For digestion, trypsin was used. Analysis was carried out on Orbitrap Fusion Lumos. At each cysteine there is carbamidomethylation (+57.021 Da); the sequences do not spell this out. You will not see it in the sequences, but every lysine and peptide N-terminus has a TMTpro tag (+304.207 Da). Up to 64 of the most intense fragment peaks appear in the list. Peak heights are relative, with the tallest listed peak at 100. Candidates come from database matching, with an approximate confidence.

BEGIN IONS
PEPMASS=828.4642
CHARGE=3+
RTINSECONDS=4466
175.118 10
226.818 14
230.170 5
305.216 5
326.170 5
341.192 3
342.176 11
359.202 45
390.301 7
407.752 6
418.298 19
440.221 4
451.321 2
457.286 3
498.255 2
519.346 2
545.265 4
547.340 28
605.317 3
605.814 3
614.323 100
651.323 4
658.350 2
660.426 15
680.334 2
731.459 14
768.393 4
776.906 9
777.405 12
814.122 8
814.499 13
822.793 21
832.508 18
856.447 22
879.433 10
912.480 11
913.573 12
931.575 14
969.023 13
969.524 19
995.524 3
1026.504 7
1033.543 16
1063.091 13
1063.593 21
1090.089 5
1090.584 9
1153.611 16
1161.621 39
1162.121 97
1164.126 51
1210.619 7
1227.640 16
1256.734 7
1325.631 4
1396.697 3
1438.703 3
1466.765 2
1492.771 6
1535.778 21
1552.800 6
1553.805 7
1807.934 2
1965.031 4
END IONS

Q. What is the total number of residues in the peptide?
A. Its length is 21 residues.

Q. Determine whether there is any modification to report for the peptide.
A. Negative.

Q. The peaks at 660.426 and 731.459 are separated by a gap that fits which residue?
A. The gap equals 71.033 and corresponds to alanine (A), which has a residue mass of 71.037.

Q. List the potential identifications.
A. LEIATVPLDSGARPTLGEPSR [0.99]

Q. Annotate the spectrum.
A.
y12 2+	614.323
y3	359.202
b2	547.340
y8	856.447
b18 2+ iso1	1063.593
parent-NH3 3+	822.793
y15-NH3	1535.778
b1	418.298
y19 2+ iso1	969.524
b5	832.508
y20 2+	1033.543
y12	1227.640
b3	660.426
b6	931.575
b4	731.459
y19 2+	969.023
b18 2+	1063.091
b5-H2O	814.499
y15 2+ iso1	777.405
y18 2+	912.480
y3-NH3	342.176
y1	175.118
y15 2+	776.906
a1	390.301
y15 iso1	1553.805
b9	1256.734
y12-NH3	1210.619
y15	1552.800
intact tag	305.216
PLD internal	326.170
y13-NH3	1325.631
y5	545.265
y15-NH3 2+	768.393
y12-NH3 2+	605.814
y12-H2O 2+	605.317
y3-H2O	341.192
y9-NH3	995.524
y6	658.350
PTLGE internal	498.255
a2	519.346

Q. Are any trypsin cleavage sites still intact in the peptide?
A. It has none.

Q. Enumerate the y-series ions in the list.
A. y1, y3, y5, y6, y8, y12, y15, y18, y19 and y20.

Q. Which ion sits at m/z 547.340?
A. Identity of m/z 547.340: b2 - the first 2 residues (LE), charge 1+.